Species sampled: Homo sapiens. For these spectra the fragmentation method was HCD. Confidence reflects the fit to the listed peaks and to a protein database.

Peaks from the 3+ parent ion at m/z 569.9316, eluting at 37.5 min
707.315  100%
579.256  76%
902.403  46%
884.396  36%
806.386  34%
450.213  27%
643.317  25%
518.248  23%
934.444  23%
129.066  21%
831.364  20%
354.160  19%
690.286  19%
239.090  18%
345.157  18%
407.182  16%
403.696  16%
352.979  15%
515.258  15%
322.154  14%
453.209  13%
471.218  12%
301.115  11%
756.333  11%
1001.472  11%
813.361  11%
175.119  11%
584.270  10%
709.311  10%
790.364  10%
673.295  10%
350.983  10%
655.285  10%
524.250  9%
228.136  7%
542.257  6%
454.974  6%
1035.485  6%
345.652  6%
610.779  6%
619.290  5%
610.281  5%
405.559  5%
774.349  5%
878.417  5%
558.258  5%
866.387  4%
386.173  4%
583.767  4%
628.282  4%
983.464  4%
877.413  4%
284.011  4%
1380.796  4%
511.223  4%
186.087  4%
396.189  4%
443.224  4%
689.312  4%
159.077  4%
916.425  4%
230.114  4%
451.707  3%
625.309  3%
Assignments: 175.119 -> y1, 322.154 -> y2, 450.213 -> y3, 579.256 -> y4, 707.315 -> y5, 354.160 -> y5(2+), 806.386 -> y6, 403.696 -> y6(2+), 877.413 -> y7, 934.444 -> y8, 1035.485 -> y9, 518.248 -> y9(2+), 583.767 -> y10(2+), 619.290 -> y11(2+), 790.364 -> y15(2+), 129.066 -> b2, 186.087 -> b3, 301.115 -> b4, 471.218 -> b6, 542.257 -> b7, 673.295 -> b8, 774.349 -> b9, 831.364 -> b10, 902.403 -> b11, 1001.472 -> b12, 515.258 -> y4-64, 643.317 -> y5-64, 689.312 -> y5-18, 690.286 -> y5-17, 345.157 -> y5-18(2+), 345.652 -> y5-17(2+), 916.425 -> y8-18, 610.281 -> y11-18(2+), 610.779 -> y11-17(2+), 453.209 -> b6-18, 524.250 -> b7-18, 655.285 -> b8-18, 756.333 -> b9-18, 813.361 -> b10-18, 884.396 -> b11-18, 983.464 -> b12-18, 443.224 -> a6, 159.077 -> int. TG, 228.136 -> int. VQ, 230.114 -> int. TGA
Shortlist:
1) GAGDGLAMTGAVQEQM[Oxidation]R	99%
Molecular formula: C67H114N22O26S2
Calculated monoisotopic mass: 1706.7716 Da
Precursor error: +0.8 ppm
Backbone bonds with an ion: 14 of 16
Protein's organism: Homo sapiens